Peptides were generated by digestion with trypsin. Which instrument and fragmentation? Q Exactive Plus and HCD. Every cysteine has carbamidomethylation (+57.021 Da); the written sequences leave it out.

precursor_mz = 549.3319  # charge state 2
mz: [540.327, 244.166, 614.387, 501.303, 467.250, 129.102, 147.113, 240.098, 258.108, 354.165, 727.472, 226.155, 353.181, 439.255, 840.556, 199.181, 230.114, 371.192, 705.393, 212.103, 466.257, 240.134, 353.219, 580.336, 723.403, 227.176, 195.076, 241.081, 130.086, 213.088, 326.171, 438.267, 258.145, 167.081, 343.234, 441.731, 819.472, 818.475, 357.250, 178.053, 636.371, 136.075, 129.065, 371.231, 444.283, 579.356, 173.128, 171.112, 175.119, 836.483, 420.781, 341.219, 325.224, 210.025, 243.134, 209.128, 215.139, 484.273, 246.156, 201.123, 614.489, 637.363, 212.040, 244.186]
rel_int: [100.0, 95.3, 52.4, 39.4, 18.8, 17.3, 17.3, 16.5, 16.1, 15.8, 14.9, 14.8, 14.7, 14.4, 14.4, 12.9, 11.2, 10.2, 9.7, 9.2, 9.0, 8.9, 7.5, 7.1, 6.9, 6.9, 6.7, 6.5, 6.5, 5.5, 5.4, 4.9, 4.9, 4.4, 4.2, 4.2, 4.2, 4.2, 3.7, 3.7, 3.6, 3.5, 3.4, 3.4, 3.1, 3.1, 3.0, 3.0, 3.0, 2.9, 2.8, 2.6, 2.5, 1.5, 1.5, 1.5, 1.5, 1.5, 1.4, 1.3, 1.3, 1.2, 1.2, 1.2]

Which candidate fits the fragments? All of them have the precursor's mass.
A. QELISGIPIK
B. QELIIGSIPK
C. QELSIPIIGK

The answer is B, QELIIGSIPK.

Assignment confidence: 0.99
Peak labels:
* 129.102 = y1-H2O
* 130.086 = y1-NH3
* 147.113 = y1
* 171.112 = int IG
* 173.128 = int SI-CO
* 199.181 = int LI-CO
* 201.123 = int SI
* 215.139 = int EL-CO
* 226.155 = y2-H2O
* 227.176 = int LI
* 230.114 = a2
* 240.098 = b2-H2O
* 240.134 = int IGS-H2O
* 241.081 = b2-NH3
* 243.134 = int EL
* 244.166 = y2
* 258.108 = b2
* 258.145 = int IGS
* 353.181 = b3-H2O
* 354.165 = b3-NH3
* 357.250 = y3
* 371.192 = b3
* 371.231 = int IIGS
* 420.781 = y8++
* 444.283 = y4
* 467.250 = b4-NH3
* 484.273 = b4
* 501.303 = y5
* 540.327 = p-H2O++
* 579.356 = b5-H2O
* 580.336 = b5-NH3
* 614.387 = y6
* 636.371 = b6-H2O
* 723.403 = b7-H2O
* 727.472 = y7
* 836.483 = b8-H2O
* 840.556 = y8